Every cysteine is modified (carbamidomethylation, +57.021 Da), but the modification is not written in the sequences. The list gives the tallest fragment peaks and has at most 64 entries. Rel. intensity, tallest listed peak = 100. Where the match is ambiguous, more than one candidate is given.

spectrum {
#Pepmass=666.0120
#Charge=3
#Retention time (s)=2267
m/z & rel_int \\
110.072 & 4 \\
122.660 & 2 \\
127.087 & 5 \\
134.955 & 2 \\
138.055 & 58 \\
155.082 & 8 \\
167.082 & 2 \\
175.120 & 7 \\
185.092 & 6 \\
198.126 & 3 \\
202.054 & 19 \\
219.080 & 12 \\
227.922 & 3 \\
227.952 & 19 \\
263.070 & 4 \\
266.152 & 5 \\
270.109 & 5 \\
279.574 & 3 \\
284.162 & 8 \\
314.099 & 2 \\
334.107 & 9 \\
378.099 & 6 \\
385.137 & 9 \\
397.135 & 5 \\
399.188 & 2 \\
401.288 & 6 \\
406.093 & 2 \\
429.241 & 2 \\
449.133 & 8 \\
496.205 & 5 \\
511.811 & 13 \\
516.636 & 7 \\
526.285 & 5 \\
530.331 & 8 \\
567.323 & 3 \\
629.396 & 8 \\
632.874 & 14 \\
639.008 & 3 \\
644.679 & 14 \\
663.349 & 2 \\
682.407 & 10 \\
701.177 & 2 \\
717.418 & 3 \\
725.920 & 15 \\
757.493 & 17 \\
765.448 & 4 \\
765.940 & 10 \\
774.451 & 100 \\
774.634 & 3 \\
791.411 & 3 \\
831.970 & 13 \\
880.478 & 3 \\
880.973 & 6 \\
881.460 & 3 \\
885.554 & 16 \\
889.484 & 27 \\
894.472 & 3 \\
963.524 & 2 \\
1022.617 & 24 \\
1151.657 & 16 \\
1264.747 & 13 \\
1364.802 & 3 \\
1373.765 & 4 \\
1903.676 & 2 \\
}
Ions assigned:
  175.120 y1+
  401.288 y3+
  530.331 y4+
  629.396 y5+
  757.493 y6+
  885.554 y7+
  1022.617 y8+
  511.811 y8++
  1151.657 y9+
  1264.747 y10+
  632.874 y10++
  682.407 y11++
  725.920 y12++
  774.451 y13++
  831.970 y14++
  889.484 y15++
  219.080 b2+
  334.107 b3+
  449.133 b4+
  567.323 y9-H2O++
  717.418 y12-NH3++
  765.448 y13-H2O++
  765.940 y13-NH3++
  880.478 y15-H2O++
  880.973 y15-NH3++
  155.082 b2-CH4SO+
  270.109 b3-CH4SO+
  385.137 b4-CH4SO+
  644.679 p-CH4SO+++
  167.082 PS-H2O internal
  185.092 PS internal
  263.070 M[+15.9949]D internal
  266.152 PSV-H2O internal
  284.162 PSV internal
  378.099 M[+15.9949]DD internal
  399.188 DPSV internal
  526.285 PSVLE internal
  663.349 PSVLEH internal
  110.072 imm. H
Ranked matches:
* AM[+15.9949]DDPSVLEHQKVELLR (confident)
Explained intensity: 73%
Bonds covered: 14 of 16
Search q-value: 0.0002
Source protein: Carnitine O-acetyltransferase (Crat, A0AAX6PDB6)
Measured neutral mass: 1995.014 Da
Residues whose order the peaks leave open: A1-M2

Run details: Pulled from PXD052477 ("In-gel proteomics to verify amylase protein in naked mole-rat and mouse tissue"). Species listed for the study: Mus musculus and Heterocephalus glaber. Experimental condition: extract: in-gel tryptic digest. Protein digestion was performed with trypsin. Mass spectrometer Orbitrap Exploris 480, fragmentation HCD.